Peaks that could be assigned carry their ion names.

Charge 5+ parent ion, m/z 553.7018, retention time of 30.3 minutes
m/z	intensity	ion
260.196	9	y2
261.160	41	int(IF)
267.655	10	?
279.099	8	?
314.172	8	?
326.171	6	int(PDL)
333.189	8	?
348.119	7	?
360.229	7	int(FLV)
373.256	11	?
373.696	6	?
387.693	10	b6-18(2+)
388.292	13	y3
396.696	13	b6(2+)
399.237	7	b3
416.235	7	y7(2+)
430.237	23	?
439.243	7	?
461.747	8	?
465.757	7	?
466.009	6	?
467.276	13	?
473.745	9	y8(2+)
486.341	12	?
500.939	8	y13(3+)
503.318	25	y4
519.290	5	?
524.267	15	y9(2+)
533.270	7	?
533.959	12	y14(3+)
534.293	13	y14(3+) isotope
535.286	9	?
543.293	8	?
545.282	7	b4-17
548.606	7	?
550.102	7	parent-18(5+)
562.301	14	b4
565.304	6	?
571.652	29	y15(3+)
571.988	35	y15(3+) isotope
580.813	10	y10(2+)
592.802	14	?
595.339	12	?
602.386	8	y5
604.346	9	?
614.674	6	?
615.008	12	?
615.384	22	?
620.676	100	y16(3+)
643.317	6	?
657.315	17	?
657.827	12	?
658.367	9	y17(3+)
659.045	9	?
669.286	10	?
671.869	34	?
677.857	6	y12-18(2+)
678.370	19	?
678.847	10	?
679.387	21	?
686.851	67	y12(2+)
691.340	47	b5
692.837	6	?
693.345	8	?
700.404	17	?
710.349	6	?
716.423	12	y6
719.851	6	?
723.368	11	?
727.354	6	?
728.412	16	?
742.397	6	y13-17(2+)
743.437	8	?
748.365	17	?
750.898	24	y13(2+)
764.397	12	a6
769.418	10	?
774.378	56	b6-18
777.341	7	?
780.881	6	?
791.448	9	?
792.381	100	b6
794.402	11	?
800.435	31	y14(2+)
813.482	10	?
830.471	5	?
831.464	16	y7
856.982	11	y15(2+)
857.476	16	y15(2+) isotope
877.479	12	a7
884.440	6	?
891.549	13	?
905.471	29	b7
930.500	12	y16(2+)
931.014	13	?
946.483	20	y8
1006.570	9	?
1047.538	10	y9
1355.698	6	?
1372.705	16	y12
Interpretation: LREYETIFLVKPDLTDDNVDKLK (prob. 0.99)
Modified residues: none; Elemental formula: C125H202N30O40; Error: +1.1 ppm; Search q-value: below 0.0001; Measured neutral mass: 2763.473 Da
Probably co-isolated: KFPHLNANFDEASQELVVR, 4+, precursor 554.29. Ions: y3 373.256, y4 486.341, y5 615.384, y6 743.437, y7 830.471

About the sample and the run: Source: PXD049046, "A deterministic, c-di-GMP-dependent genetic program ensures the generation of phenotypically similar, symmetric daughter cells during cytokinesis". The sample is from Myxococcus xanthus. Sample details: material: cells; treatment: biotin 100 µM and cephalexin 35 µg/ml; time: 4 h; medium: 1% CTT liquid medium; extract: streptavidin enrichment of biotinylated proteins, on-bead tryptic digest. Enzyme used for proteolysis: trypsin. Instrument: Orbitrap Exploris 480, HCD.